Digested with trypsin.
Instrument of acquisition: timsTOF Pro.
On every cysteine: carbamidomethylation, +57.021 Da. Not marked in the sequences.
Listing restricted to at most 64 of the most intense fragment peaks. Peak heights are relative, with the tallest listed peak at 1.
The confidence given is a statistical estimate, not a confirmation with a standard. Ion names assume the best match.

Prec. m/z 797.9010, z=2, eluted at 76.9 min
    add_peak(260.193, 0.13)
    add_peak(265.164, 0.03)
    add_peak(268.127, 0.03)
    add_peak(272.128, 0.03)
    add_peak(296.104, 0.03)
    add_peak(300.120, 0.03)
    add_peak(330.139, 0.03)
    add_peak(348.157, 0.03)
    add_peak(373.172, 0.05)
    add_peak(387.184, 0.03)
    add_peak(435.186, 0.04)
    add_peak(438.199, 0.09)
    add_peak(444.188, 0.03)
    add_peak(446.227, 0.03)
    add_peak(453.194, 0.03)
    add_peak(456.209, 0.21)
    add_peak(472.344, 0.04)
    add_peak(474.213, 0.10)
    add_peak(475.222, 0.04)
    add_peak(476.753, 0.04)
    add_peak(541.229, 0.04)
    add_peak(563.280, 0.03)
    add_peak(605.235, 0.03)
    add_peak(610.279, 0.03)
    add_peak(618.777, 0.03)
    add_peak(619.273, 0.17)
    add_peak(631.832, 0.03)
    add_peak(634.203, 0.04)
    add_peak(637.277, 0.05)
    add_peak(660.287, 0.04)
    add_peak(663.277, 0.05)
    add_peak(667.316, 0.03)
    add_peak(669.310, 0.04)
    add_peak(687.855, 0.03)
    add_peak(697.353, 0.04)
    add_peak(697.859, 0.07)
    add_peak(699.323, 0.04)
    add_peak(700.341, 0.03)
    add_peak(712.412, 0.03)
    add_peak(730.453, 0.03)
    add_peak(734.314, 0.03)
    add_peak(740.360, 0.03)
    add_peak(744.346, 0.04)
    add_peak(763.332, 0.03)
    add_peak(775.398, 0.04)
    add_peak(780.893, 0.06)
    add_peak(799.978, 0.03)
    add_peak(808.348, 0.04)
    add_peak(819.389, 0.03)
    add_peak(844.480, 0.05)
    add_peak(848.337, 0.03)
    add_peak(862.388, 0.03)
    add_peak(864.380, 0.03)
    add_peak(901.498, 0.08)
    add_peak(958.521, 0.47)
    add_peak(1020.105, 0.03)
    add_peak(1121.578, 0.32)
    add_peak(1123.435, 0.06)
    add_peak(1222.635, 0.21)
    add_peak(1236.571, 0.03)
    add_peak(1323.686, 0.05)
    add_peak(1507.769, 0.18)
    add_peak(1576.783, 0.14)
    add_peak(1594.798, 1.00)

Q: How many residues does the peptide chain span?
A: Its length is 15 residues.

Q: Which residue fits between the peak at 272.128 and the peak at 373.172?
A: The spacing comes out at 101.044. That corresponds to threonine (T), residue mass 101.048.

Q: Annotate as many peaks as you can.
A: 260.193 y2, 272.128 b3, 373.172 b4, 387.184 PSTT internal, 446.227 a5, 453.194 STTY internal, 456.209 b5-H2O, 472.344 y4, 474.213 b5, 619.273 b6-H2O, 637.277 b6, 697.353 y13-NH3++, 712.412 y6-H2O, 844.480 y7, 848.337 b9-NH3, 901.498 y8, 958.521 y9, 1121.578 y10, 1123.435 b11, 1222.635 y11, 1323.686 y12, 1507.769 y14, 1594.798 prec

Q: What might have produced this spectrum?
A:
  SPSTTYGGNEELVLK [confident]

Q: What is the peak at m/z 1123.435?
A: m/z 1123.435 is assigned as b11, that is, the first 11 residues (SPSTTYGGNEE), charge 1+.